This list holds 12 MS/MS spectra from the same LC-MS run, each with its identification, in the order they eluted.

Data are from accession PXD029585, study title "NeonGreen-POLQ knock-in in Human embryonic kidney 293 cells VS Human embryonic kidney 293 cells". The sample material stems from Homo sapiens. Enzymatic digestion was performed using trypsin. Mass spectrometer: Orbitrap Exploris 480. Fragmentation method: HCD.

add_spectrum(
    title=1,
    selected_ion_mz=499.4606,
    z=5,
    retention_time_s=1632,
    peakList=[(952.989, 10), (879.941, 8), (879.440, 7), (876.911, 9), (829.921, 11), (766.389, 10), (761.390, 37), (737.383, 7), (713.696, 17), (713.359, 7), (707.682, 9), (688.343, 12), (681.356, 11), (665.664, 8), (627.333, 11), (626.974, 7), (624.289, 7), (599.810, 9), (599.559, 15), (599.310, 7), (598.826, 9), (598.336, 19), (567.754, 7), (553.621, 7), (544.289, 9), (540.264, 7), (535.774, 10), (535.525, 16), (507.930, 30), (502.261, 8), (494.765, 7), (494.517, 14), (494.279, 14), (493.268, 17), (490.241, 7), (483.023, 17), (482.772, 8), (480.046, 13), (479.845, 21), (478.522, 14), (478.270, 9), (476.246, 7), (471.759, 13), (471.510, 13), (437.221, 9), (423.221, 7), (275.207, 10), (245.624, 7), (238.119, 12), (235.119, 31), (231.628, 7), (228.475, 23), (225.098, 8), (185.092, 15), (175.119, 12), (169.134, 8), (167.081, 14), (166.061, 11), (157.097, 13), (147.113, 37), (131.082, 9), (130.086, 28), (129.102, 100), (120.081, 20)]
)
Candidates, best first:
1. VPSAPHFVHPNDHANREAELKK, near certain, 99%
Backbone bonds with an ion: 12 of 21 | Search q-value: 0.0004 | Taxon: Homo sapiens | Neutral mass: 2492.267 Da
Labelled peaks: F immonium (120.081), y1-H2O (129.102), y1-NH3 (130.086), y1 (147.113), a2 (169.134), y2 (275.207), PSAPH internal (490.241), y8++ (494.279), y13+++ (507.930), y14+++ (553.621), y10++ (598.336), y17+++ (681.356), y18+++ (713.696), y19+++ (737.383), y13++ (761.390), y20+++ (766.389), y14++ (829.921), y15++ (879.440), b16-H2O++ (879.941), y16++ (952.989)

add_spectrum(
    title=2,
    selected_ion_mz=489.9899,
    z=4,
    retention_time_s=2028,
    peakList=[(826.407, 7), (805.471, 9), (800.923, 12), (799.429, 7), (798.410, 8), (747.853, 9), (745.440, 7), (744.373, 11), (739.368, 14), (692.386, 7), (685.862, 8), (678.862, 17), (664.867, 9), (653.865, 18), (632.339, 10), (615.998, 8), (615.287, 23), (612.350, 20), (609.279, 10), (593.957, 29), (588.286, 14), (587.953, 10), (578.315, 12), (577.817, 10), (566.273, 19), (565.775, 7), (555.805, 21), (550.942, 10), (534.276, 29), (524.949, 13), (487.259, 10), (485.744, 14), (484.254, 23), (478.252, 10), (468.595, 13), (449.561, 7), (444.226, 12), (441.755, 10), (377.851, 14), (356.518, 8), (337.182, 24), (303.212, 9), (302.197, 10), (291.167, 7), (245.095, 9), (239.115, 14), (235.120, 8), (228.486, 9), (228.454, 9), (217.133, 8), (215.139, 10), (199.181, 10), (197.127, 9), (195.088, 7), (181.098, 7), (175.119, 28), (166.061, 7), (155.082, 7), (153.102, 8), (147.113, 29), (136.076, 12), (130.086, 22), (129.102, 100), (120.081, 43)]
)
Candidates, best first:
1. IERPGEGSPM[Oxidation]VDNPMRR, very likely, 90%
Backbone bonds with an ion: 6 of 16 | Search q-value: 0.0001 | Taxon: Homo sapiens | Neutral mass: 1955.930 Da
Labelled peaks: y1 (175.119), a2 (215.139), y5++ (337.182), y9+++ (377.851), y7++ (444.226), y9-CH4SO++ (534.276), y9++ (566.273), y16+++ (615.287), b7 (739.368), a8 (798.410), b8 (826.407)

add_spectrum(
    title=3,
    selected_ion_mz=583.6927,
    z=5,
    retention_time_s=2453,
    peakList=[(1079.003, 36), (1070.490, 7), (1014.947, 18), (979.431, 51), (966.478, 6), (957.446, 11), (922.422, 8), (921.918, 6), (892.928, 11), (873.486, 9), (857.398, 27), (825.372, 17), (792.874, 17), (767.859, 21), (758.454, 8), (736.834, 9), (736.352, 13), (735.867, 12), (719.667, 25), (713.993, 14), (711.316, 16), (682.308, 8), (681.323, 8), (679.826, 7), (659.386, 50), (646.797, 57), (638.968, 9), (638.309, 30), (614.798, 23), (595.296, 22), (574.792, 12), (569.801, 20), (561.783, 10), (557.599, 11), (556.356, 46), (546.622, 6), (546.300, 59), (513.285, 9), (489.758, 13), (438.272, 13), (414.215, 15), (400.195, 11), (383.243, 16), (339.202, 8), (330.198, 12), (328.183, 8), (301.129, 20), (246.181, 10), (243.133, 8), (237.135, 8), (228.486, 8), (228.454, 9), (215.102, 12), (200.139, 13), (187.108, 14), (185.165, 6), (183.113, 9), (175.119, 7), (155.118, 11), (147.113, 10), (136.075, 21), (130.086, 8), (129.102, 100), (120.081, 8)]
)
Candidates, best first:
1. KAPSRDEPCSSTSRPALEEDVIYHVK, very likely, 90%
Backbone bonds with an ion: 12 of 25 | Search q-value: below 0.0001 | Taxon: Homo sapiens | Neutral mass: 2913.427 Da
Labelled peaks: y1-H2O (129.102), y1-NH3 (130.086), Y immonium (136.075), y1 (147.113), b2-NH3 (183.113), b2 (200.139), y2 (246.181), b6++ (328.183), y5++ (330.198), y3 (383.243), YHV internal (400.195), IYH internal (414.215), VIYH internal (513.285), y4 (546.300), b16+++ (557.599), b17+++ (595.296), b18+++ (638.309), y5 (659.386), b19+++ (681.323), b20+++ (719.667), y6 (758.454), y7 (873.486), b20-NH3++ (1070.490), b20++ (1079.003)

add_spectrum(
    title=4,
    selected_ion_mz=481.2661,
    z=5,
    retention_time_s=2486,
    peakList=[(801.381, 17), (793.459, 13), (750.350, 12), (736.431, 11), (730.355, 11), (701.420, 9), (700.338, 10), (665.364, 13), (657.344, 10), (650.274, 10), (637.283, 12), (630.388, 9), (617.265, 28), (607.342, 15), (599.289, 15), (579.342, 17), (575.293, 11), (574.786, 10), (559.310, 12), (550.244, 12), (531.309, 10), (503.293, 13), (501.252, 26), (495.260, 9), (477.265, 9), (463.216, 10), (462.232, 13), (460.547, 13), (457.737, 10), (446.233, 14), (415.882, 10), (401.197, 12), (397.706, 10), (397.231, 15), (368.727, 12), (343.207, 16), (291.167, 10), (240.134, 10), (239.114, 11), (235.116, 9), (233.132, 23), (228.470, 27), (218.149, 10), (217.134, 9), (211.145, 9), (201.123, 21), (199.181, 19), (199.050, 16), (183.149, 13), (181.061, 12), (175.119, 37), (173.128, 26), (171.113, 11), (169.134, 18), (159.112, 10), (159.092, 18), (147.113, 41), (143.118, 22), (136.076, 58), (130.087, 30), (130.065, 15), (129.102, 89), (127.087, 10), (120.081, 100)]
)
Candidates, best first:
1. QRHIGKPLLGGPFSLTTHTGER, very likely, 90%
Backbone bonds with an ion: 9 of 21 | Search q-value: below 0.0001 | Taxon: Homo sapiens | Neutral mass: 2401.294 Da
Labelled peaks: F immonium (120.081), y1 (175.119), y7++ (401.197), y11+++ (415.882), y8++ (457.737), y4 (462.232), y9++ (501.252), y10++ (574.786), b11++ (579.342), y5 (599.289), y6 (700.338), b13++ (701.420), y7 (801.381)

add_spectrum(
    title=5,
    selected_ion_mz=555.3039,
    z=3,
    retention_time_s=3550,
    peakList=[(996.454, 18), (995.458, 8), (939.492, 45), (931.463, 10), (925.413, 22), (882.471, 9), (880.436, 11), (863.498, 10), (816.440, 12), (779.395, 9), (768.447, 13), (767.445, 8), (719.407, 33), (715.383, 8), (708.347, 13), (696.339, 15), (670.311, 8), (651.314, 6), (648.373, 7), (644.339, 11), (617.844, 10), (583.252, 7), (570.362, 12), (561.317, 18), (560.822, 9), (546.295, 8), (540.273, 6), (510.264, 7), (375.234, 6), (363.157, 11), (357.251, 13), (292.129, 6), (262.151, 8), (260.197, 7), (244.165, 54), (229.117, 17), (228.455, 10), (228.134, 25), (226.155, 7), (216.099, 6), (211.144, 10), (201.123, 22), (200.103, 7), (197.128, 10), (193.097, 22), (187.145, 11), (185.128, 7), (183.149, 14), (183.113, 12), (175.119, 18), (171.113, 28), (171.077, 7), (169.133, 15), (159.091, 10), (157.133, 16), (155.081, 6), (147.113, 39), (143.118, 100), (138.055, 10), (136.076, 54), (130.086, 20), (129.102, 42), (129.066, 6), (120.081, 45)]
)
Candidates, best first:
1. QSTLNSGLNFKDVLK, near certain, 99%
Backbone bonds with an ion: 7 of 14 | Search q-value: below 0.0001 | Taxon: Homo sapiens | Neutral mass: 1662.890 Da
Labelled peaks: F immonium (120.081), y1-H2O (129.102), y1-NH3 (130.086), y1 (147.113), b2 (216.099), y2 (260.197), y6++ (375.234), y10++ (560.822), y11++ (617.844), b7-H2O (670.311), y7 (863.498)

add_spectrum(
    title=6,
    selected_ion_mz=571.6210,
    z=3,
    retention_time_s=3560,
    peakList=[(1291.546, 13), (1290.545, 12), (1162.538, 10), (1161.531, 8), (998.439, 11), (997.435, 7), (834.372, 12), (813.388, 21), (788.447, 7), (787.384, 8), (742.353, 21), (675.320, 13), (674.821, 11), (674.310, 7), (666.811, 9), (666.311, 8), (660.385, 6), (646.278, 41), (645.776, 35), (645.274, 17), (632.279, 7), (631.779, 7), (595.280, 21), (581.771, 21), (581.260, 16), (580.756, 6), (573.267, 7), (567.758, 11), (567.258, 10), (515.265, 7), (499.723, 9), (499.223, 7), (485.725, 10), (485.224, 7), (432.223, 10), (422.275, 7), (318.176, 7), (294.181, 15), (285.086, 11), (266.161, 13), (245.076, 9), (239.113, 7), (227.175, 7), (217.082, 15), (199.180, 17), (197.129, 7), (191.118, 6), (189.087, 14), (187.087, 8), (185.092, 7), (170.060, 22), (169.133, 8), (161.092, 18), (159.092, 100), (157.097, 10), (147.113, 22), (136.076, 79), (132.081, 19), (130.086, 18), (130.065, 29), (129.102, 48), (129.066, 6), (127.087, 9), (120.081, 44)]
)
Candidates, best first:
1. LITNSEEIAFYNGNK, near certain, 99%
Backbone bonds with an ion: 8 of 14 | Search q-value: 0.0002 | Taxon: Homo sapiens | Neutral mass: 1711.841 Da
Labelled peaks: F immonium (120.081), y1-H2O (129.102), y1-NH3 (130.086), Y immonium (136.076), y1 (147.113), a2 (199.180), b2 (227.175), y3 (318.176), y4 (432.223), y5 (595.280), y6 (742.353), b7 (787.384), y7 (813.388)

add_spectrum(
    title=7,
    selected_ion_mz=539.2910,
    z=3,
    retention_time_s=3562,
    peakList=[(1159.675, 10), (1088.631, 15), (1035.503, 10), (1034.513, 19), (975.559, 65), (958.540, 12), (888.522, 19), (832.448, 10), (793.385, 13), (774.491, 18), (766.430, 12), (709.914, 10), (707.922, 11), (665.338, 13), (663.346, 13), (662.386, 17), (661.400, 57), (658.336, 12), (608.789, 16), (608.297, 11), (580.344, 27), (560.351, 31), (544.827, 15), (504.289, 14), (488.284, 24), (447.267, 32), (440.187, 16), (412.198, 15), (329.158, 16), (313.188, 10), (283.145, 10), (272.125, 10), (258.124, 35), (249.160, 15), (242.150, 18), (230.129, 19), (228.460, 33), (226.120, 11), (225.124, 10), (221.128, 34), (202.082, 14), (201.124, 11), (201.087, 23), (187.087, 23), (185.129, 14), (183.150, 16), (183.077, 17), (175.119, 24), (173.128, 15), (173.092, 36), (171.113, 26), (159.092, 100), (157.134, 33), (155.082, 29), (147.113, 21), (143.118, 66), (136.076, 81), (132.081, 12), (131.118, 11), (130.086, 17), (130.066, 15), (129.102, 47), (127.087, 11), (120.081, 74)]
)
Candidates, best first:
1. AVLQAVSDGQWWKK, very likely, 90%
Backbone bonds with an ion: 4 of 13 | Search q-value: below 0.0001 | Taxon: Homo sapiens | Neutral mass: 1614.851 Da
Labelled peaks: y1-H2O (129.102), y1-NH3 (130.086), a2 (143.118), y1 (147.113), W immonium (159.092), b2 (171.113), y11-NH3++ (658.336), y6 (832.448), y8 (1034.513)

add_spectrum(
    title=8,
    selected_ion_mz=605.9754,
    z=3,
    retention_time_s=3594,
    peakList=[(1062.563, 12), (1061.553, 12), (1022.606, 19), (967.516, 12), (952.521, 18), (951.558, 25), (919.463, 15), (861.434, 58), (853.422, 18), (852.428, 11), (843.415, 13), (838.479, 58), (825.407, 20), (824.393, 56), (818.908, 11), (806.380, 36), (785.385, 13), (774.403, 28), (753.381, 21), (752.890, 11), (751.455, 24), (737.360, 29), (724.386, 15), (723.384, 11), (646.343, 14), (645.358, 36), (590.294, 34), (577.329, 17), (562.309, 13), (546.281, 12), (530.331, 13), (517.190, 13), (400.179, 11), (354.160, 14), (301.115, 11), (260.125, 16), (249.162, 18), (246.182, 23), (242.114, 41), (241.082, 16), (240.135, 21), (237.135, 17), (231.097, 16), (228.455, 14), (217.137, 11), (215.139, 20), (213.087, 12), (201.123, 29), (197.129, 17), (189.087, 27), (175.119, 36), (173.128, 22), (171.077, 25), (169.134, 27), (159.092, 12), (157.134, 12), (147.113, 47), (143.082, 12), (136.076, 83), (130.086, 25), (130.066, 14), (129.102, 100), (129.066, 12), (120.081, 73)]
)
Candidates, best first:
1. EEIVHFSISEDNAVVK, near certain, 99%
Backbone bonds with an ion: 8 of 15 | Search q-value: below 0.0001 | Taxon: Homo sapiens | Neutral mass: 1814.904 Da
Labelled peaks: F immonium (120.081), y1-H2O (129.102), y1-NH3 (130.086), y1 (147.113), y3++ (173.128), a2 (231.097), b2-H2O (241.082), y2 (246.182), DNA internal (301.115), y5 (530.331), b5-H2O (590.294), y6 (645.358), b6-H2O (737.360), y7 (774.403), b7-H2O (824.393), y8-H2O (843.415), y8 (861.434), y10 (1061.553), y10 iso1 (1062.563)

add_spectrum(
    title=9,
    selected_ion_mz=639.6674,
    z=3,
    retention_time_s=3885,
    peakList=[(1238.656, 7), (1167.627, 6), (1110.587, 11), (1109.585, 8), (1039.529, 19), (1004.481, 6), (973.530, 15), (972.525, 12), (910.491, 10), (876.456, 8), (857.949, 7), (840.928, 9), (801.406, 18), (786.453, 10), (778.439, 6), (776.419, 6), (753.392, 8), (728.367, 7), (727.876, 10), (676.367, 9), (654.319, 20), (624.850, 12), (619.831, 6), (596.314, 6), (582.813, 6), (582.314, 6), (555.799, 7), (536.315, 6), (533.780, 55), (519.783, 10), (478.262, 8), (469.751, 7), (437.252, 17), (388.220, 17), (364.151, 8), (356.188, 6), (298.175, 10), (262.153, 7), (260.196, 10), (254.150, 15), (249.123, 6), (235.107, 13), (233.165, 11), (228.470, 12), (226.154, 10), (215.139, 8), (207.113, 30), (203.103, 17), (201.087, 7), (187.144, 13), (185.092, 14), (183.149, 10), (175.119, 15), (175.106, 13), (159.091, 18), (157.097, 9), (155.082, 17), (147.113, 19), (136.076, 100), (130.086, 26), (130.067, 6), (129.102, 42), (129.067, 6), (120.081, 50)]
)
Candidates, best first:
1. TTIFTDAKESSTVFELK, near certain, 99%
Backbone bonds with an ion: 9 of 16 | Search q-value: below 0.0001 | Taxon: Homo sapiens | Neutral mass: 1915.980 Da
Labelled peaks: F immonium (120.081), y1-H2O (129.102), y1-NH3 (130.086), y1 (147.113), a2 (175.106), b2-H2O (185.092), b2 (203.103), y2 (260.196), b3-H2O (298.175), FTD internal (364.151), y11++ (619.831), y13++ (727.876), y14++ (801.406), y15++ (857.949), y8 (910.491), y9 (1039.529), y10 (1167.627), y11 (1238.656)

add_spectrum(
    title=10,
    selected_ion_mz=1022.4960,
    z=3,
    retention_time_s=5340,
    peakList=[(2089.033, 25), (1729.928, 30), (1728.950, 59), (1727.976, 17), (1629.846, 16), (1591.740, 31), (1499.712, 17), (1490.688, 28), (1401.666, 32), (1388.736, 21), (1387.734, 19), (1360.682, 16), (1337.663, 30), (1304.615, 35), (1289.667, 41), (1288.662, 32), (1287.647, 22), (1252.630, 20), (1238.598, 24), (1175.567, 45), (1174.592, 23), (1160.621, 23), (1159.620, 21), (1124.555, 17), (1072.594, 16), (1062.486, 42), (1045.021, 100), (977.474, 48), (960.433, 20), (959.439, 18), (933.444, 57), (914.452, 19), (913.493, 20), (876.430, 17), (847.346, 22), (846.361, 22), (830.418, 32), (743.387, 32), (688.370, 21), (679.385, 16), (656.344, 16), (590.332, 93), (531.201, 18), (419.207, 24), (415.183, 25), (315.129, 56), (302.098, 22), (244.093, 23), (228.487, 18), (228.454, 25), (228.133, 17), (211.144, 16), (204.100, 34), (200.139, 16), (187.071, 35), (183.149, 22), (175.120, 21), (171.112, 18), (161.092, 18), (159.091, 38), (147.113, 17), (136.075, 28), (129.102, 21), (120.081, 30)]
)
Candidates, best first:
1. IGEDFSNTIPISSLTWELEGGNDPMSKK, very likely, 90%
Backbone bonds with an ion: 13 of 27 | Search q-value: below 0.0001 | Taxon: Homo sapiens | Neutral mass: 3064.466 Da
Labelled peaks: F immonium (120.081), y1-H2O (129.102), y1 (147.113), W immonium (159.091), b2 (171.112), IP-CO internal (183.149), GE internal (187.071), IP internal (211.144), EGG internal (244.093), GED internal (302.098), b4 (415.183), y5 (590.332), b8-H2O (846.361), b8-NH3 (847.346), y8 (876.430), y9 (933.444), b9-H2O (959.439), b9-NH3 (960.433), b9 (977.474), y19++ (1045.021), y10 (1062.486), y11 (1175.567), y23++ (1252.630), y12 (1304.615), y13 (1490.688), y14 (1591.740), y19 (2089.033)
Probable co-eluting peptide: ATENDIYNFFSPLNPM[Oxidation]R, 2+, precursor 1022.98. Ions: y1 (175.120), y3 (419.207), b5 (531.201), y6 (743.387), y7 (830.418), y9 (1124.555), y10 (1238.598), y11 (1401.666)

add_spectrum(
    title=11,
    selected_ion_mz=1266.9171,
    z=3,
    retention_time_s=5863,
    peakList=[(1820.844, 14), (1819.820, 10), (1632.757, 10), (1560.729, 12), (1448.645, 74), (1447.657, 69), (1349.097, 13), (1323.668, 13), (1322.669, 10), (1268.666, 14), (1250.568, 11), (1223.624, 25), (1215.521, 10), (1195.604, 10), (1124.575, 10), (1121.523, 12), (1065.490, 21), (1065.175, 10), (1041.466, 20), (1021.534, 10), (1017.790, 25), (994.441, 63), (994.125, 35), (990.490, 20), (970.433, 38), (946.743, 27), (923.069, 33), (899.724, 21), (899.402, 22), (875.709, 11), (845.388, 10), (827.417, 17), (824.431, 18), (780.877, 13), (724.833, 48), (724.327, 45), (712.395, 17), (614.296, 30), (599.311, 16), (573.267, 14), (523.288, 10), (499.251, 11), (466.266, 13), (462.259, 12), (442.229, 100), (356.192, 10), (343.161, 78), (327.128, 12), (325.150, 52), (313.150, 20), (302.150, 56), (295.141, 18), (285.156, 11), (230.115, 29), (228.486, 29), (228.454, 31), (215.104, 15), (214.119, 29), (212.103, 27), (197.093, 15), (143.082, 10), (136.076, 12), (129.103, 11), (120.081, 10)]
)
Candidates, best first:
1. [Acetyl]-ATQVMGQSSGGGGLFTSSGNIGMALPNDMYDLHDLSK, very likely, 90%
Backbone bonds with an ion: 14 of 36 | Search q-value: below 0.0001 | Taxon: Homo sapiens | Neutral mass: 3797.729 Da
Labelled peaks: F immonium (120.081), y1-H2O (129.103), Y immonium (136.076), b2-H2O (197.093), b2 (215.104), GNI internal (285.156), IGM internal (302.150), b3-H2O (325.150), PND internal (327.128), b3 (343.161), b4 (442.229), y4 (462.259), b5 (573.267), y5 (599.311), y6 (712.395), y12++ (724.327), y12++ iso1 (724.833), y13++ (780.877), y7 (827.417), b8 (845.388), y8 (990.490), y9 (1121.523), y12 (1447.657), y13 (1560.729), y16 (1819.820)

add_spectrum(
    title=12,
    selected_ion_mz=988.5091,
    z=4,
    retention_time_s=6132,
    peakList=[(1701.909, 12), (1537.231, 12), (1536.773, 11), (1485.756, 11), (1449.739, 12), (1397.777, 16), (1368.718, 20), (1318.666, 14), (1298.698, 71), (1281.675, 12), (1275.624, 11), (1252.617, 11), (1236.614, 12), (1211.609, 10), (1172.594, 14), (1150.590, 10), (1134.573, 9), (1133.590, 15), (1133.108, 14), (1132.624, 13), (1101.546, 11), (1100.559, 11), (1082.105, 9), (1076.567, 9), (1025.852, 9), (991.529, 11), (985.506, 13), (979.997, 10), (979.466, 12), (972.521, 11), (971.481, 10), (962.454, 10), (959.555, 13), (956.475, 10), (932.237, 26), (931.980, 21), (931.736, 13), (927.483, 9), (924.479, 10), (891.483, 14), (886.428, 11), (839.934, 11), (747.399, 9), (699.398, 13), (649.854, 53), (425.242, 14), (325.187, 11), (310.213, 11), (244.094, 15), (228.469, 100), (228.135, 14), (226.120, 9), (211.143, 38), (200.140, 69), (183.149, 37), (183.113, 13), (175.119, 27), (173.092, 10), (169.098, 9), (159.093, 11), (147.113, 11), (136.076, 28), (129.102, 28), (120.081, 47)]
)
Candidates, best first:
1. NLPLVDNICAYANSYHSYVIGFVVPNQKELTELAR, very likely, 90%
Backbone bonds with an ion: 10 of 34 | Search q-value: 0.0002 | Taxon: Homo sapiens | Neutral mass: 3950.007 Da
Labelled peaks: F immonium (120.081), Y immonium (136.076), y1 (175.119), a2 (200.140), b2 (228.135), PLV internal (310.213), b3 (325.187), PLVD internal (425.242), y11++ (649.854), y12++ (699.398), y8 (959.555), y19++ (1082.105), y29+++ (1100.559), y11-NH3 (1281.675), y11 (1298.698), b24-NH3++ (1318.666), y12 (1397.777), y25++ (1449.739), y27++ (1536.773)